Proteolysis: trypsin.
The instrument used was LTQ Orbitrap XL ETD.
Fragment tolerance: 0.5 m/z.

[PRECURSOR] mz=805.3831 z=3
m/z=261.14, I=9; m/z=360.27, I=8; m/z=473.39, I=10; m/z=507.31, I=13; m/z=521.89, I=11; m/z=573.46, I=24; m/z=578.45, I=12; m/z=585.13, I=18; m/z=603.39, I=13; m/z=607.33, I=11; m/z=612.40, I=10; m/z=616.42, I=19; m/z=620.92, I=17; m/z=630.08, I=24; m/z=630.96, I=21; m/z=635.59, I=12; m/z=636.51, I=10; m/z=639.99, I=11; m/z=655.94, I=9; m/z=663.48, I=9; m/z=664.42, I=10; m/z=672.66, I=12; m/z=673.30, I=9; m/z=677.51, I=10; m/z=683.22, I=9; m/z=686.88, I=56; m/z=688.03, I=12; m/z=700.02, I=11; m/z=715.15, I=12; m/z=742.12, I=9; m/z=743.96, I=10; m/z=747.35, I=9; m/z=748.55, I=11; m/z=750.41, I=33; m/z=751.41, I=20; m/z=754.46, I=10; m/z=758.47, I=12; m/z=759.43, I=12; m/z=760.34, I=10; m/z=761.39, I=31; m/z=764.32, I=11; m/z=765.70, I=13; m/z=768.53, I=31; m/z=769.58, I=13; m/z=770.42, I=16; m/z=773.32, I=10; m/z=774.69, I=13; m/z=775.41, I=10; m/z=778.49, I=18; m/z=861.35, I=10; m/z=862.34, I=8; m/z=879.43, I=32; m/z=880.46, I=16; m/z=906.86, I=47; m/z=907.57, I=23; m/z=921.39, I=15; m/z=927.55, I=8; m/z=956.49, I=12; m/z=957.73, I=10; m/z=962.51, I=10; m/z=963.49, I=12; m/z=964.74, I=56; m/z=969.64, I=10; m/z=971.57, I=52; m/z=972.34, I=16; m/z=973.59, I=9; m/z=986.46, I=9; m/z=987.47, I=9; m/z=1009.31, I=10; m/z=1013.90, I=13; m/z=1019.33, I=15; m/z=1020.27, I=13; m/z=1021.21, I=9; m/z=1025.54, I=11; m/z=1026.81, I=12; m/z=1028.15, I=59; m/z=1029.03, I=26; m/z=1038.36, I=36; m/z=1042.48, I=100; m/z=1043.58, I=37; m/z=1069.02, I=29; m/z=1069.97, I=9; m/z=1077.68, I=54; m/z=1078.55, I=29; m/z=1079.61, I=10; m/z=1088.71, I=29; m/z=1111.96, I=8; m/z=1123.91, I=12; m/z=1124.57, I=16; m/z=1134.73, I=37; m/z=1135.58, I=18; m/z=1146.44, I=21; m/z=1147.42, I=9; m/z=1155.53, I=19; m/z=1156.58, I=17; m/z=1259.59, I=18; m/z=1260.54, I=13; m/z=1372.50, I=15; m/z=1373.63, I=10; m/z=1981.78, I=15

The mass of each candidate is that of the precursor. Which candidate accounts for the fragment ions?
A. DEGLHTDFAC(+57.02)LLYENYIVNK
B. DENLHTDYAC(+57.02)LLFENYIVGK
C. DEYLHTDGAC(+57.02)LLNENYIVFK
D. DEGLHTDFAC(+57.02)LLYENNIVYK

Answer: A

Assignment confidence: near certain, 99%
Interpreted peaks: 1042.48 y8, 1028.15 b17^2+, 686.88 b12^2+, 1077.68 b18^2+, 971.57 b16^2+, 1134.73 b19^2+, 1043.58 y8 M+1, 750.41 y6, 879.43 y7, 768.53 b13^2+, 1146.44 b10, 751.41 y6 M+1, 1155.53 y9, 1259.59 b11, 1156.58 y9 M+1, 880.46 y7 M+1, 1260.54 b11 M+1, 715.15 y11^2+, 578.45 y9^2+, 521.89 y8^2+, 473.39 y4, 962.51 b16-18^2+, 986.46 b9, 1147.42 b10 M+1, 261.14 y2, 360.27 y3